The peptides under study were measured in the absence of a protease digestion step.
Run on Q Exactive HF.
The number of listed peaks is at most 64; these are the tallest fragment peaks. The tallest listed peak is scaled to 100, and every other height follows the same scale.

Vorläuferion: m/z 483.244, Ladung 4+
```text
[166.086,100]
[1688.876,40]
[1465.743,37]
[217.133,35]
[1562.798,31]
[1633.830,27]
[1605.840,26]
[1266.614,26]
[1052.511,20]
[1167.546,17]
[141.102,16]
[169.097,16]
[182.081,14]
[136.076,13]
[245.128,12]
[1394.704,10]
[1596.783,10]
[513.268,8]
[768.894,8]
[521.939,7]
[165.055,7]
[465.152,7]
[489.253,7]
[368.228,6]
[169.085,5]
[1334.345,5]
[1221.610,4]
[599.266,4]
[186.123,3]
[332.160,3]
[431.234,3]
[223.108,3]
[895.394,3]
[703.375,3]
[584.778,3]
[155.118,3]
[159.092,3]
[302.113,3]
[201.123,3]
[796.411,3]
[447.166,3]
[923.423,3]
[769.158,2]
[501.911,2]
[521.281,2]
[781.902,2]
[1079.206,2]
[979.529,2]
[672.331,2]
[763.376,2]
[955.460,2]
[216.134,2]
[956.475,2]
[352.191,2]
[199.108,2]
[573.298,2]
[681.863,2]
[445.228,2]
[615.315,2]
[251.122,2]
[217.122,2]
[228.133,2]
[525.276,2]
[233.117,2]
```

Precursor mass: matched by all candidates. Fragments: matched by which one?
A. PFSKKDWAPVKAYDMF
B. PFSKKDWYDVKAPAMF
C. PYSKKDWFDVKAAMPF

B, i.e. PFSKKDWYDVKAPAMF. Matching the b and y ions to the spectrum gives 7 for A, 15 for B and 9 for C.

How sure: 99%
Fragment assignments:
imm. Y: 136.076
internal AP-CO: 141.102
imm. W: 159.092
y1: 166.086
internal AP: 169.097
internal SK: 216.134
a2: 217.133
b2: 245.128
internal DW: 302.113
b3: 332.160
b6++: 352.191
internal KAPA: 368.228
b7++: 445.228
b12+++: 489.253
b6: 703.375
b13++: 781.902
b8: 1052.511
b9: 1167.546
b10: 1266.614
b11: 1394.704
b12: 1465.743
b13: 1562.798
a14: 1605.840
b14: 1633.830